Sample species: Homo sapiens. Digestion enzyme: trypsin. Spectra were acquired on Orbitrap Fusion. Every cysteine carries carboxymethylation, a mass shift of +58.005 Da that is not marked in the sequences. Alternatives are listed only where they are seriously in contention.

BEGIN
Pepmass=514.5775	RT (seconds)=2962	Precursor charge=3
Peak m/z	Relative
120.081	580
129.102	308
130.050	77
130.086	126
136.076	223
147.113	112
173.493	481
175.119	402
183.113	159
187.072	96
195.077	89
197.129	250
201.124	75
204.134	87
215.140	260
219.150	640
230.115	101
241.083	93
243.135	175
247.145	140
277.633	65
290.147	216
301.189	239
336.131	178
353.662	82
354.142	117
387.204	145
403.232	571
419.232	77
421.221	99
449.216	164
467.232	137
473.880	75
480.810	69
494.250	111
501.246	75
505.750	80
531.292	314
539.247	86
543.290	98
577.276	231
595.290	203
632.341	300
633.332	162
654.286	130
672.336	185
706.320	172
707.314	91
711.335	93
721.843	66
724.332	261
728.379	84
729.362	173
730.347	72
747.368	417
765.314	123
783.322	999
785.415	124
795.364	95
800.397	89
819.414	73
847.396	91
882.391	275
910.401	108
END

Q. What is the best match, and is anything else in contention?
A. ESHLQEADTQIDR (confident, 99%)

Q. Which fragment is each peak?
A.
175.119 y(1)
290.147 y(2)
403.232 y(3)
531.292 y(4)
632.341 y(5)
747.368 y(6)
354.142 b(3)
467.232 b(4)
595.290 b(5)
724.332 b(6)
795.364 b(7)
910.401 b(8)
729.362 y(6)-H2O
730.347 y(6)-NH3
800.397 y(7)-H2O
336.131 b(3)-H2O
449.216 b(4)-H2O
577.276 b(5)-H2O
706.320 b(6)-H2O
707.314 b(6)-NH3
353.662 b(6)-H2O++

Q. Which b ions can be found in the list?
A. b3, b4, b5, b6, b7 and b8.

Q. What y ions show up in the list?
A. y1, y2, y3, y4, y5 and y6.